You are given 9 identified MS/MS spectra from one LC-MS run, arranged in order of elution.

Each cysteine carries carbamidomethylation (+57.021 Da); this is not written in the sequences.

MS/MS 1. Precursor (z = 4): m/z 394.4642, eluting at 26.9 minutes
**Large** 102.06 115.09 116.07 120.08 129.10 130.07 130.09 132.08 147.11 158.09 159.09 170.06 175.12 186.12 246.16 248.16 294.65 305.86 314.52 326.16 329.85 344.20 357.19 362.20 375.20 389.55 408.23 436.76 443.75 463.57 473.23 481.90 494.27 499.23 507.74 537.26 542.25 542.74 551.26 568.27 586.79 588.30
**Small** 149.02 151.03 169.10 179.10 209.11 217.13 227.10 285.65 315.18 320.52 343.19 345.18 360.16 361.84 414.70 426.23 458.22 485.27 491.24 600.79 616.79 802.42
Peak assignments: y1 +K = 147.11; y2 +T = 248.16; y3 +N = 362.20; y4 +E = 491.24; y5 +P = 588.30; y5^2+ = 294.65; b2 +GK = 186.12; b7^2+ = 436.76; b8^2+ +D = 494.27; b8^3+ = 329.85; y1-H2O = 129.10; y1-NH3 = 130.09; y2-NH3^2+ = 116.07; y3-H2O = 344.20; y3-NH3 = 345.18; y4-H2O = 473.23; y5-H2O^2+ = 285.65; b2-NH3 = 169.10; b8-H2O^2+ = 485.27; int PFD = 360.16; E immonium = 102.06; F immonium = 120.08; W immonium = 159.09
Candidate sequences:
* GKWKKPFDPENTK 99%
Chemical formula: C73H111N19O20 | Error: +1.5 ppm | Matched intensity: 34% | Observed mass: 1573.828 Da

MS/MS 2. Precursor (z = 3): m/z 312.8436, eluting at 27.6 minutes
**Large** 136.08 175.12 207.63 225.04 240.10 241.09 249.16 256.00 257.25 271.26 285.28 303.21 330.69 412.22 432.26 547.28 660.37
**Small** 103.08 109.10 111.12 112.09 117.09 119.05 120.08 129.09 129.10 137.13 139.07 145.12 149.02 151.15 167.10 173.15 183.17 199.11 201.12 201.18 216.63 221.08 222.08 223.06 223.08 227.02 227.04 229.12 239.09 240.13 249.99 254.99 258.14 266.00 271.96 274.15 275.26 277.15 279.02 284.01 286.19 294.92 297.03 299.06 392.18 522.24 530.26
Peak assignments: y1 +R = 175.12; y2 +K = 303.21; y3 +E = 432.26; y3^2+ = 216.63; y4 +D = 547.28; y4^2+ = 274.15; y5 +L = 660.37; y5^2+ = 330.69; y6^2+ +Y = 412.22; b2 +IY = 277.15; y2-NH3 = 286.19; y3-H2O^2+ = 207.63; y4-NH3 = 530.26; a2 = 249.16; int LD-CO = 201.12; int LD = 229.12; int EK-H2O = 240.13; int EK = 258.14; R-NH3 immonium = 112.09; Y immonium = 136.08
Candidate sequences:
* IYLDEKR 99%
Chemical formula: C42H69N11O13 | Error: +1.4 ppm | Matched intensity: 58% | Observed mass: 935.509 Da

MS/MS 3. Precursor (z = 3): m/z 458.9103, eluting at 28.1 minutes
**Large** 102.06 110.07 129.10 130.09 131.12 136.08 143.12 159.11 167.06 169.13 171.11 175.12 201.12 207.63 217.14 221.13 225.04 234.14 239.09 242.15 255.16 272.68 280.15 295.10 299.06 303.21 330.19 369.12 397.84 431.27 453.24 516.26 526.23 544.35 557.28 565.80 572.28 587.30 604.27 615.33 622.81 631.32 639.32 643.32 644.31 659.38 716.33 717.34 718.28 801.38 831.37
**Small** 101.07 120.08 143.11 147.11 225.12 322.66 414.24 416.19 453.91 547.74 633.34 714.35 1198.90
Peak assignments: y1 +R = 175.12; y2 +K = 303.21; y3 +Q = 431.27; y4 +L = 544.35; y4^2+ = 272.68; y5 +D = 659.38; y5^2+ = 330.19; y9^2+ = 565.80; y10^2+ +M = 631.32; b3^2+ +LMR = 201.12; b4 +D = 516.26; b5 +A = 587.30; b6 +E = 716.33; b7 +D = 831.37; b7^2+ = 416.19; y3-NH3 = 414.24; y3-NH3^2+ = 207.63; y9-NH3^2+ = 557.28; y10-NH3^2+ = 622.81; a2 = 217.14; p-NH3^3+ = 453.24; int LQ = 242.15; Q immonium = 101.07; E immonium = 102.06
Candidate sequences:
* LMRDAEDLQKR 99%
Chemical formula: C56H99N19O19S | Error: +0.4 ppm | Matched intensity: 46% | Observed mass: 1373.709 Da

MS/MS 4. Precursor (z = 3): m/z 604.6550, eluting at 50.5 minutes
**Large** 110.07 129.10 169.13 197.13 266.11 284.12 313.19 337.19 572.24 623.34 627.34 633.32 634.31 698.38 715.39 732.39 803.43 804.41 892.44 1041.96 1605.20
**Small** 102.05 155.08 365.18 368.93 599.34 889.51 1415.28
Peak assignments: y6 = 633.32; y7 +V = 732.39; y8 +A = 803.43; y12^2+ = 623.34; y14^2+ +PS = 715.39; b3 +EGP = 284.12; y1-H2O = 129.10; b3-H2O = 266.11; b4-H2O = 365.18; b9-H2O = 892.44; a1 = 102.05; int GP = 155.08; int PV-CO = 169.13; int PV = 197.13; int PSK = 313.19; int PSKTNV = 627.34
Candidate sequences:
* EGPVPSKTNVAVAENTAK 90%
Chemical formula: C77H130N22O28 | Error: +0.4 ppm | Matched intensity: 72% | Observed mass: 1810.943 Da

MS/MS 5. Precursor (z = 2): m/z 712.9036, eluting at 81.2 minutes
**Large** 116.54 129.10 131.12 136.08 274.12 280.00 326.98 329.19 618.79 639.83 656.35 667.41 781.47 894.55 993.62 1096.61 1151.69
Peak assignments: y3 +PGR = 329.19; y8 = 781.47; y9 +L = 894.55; y10 +V = 993.62; y12 +GT = 1151.69; y13^2+ +C = 656.35; b2 +LC = 274.12; b11 = 1096.61
Candidate sequences:
* LCGTVLGGPKLPGR 90%
Chemical formula: C62H109N19O17S | Error: -3.0 ppm | Matched intensity: 60% | Observed mass: 1423.793 Da

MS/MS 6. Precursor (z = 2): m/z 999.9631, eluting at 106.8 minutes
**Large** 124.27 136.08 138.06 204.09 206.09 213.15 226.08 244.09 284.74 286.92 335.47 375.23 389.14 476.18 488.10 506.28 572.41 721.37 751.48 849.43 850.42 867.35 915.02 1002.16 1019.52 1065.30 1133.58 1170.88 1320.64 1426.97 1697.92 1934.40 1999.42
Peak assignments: y3 +LSR = 375.23; y4 +M = 506.28; y6 +SQ = 721.37; y7 +Q = 849.43; y9 +GI = 1019.52; y10 +N = 1133.58; b2 +EN = 244.09; b2-H2O = 226.08; b3-H2O = 389.14; b4-H2O = 476.18; Y immonium = 136.08
Candidate sequences:
* ENYSSVDANGIQSQMLSR 90%
Chemical formula: C81H131N25O32S | Error: +0.2 ppm | Matched intensity: 40% | Observed mass: 1997.912 Da

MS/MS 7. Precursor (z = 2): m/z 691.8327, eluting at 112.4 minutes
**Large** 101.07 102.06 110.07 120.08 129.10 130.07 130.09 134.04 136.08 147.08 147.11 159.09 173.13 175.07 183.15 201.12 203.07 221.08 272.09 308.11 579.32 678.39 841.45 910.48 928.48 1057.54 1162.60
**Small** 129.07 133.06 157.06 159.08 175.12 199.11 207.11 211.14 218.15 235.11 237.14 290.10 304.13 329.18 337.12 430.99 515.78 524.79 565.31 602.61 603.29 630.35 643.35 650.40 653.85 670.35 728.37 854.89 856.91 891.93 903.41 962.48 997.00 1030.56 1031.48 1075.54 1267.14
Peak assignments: y1 +D = 134.04; y2 +S = 221.08; y3 +S = 308.11; b2 +LS = 201.12; b4 +GA = 329.18; b6 +LH = 579.32; b7 +V = 678.39; b8 +Y = 841.45; b9 +S = 928.48; b10 +F = 1075.54; b11 +S = 1162.60; y2-H2O = 203.07; y3-H2O = 290.10; b9-H2O = 910.48; b10-H2O = 1057.54; a2 = 173.13; a7 = 650.40; int GA-CO = 101.07; int GA = 129.07; int SS-CO = 147.08; int SS-H2O = 157.06; int SS = 175.07; int SF-CO = 207.11; int SF = 235.11; H immonium = 110.07; F immonium = 120.08; Y immonium = 136.08
Candidate sequences:
* LSGALHVYSFSSD 99%
Chemical formula: C62H91N15O21 | Error: -0.4 ppm | Matched intensity: 61% | Observed mass: 1381.651 Da

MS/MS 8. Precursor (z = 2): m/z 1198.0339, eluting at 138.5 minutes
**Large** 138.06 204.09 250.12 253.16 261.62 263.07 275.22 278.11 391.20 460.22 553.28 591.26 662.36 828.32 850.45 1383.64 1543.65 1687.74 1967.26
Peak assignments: y4 = 553.28; y7 +PTV = 850.45; y12 = 1383.64; b2 +NY = 278.11; b3 +L = 391.20; b4-H2O = 460.22; b5-H2O = 591.26; a2 = 250.12
Candidate sequences:
* NYLSMVGSCCTSANPTVCFVK 90%
Chemical formula: C100H159N27O33S4 | Error: +2.3 ppm | Matched intensity: 53% | Observed mass: 2394.053 Da

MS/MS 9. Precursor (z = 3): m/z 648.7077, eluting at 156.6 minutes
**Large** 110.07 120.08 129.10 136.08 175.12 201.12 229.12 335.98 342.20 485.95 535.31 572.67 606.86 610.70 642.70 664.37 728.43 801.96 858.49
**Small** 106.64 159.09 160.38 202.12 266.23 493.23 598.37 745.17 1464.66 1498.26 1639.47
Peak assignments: y1 +R = 175.12; y11^2+ = 606.86; y12^2+ +D = 664.37; y13^2+ +K = 728.43; y14^2+ +F = 801.96; y15^2+ +L = 858.49; y15^3+ = 572.67; b2 +DL = 229.12; b3 +L = 342.20; a2 = 201.12; p-H2O^3+ = 642.70; F immonium = 120.08
Candidate sequences:
* DLLFKDSAFGLLRVPPR 90%
Chemical formula: C91H146N24O23 | Error: +1.0 ppm | Matched intensity: 64% | Observed mass: 1943.101 Da

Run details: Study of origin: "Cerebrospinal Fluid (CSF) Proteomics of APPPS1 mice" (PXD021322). The sample analysed here came from Mus musculus. The study explores proteome changes in the cerebrospinal fluid of APPPS1 transgenic mice, a model of β-amyloidosis, across age and disease. The aim is to relate cerebrospinal fluid protein changes to disease-state microglia signatures. Recorded for this sample: material: cerebrospinal fluid; time: adult. Protein cleavage by trypsin. Fragmentation by HCD; spectra measured on Q Exactive.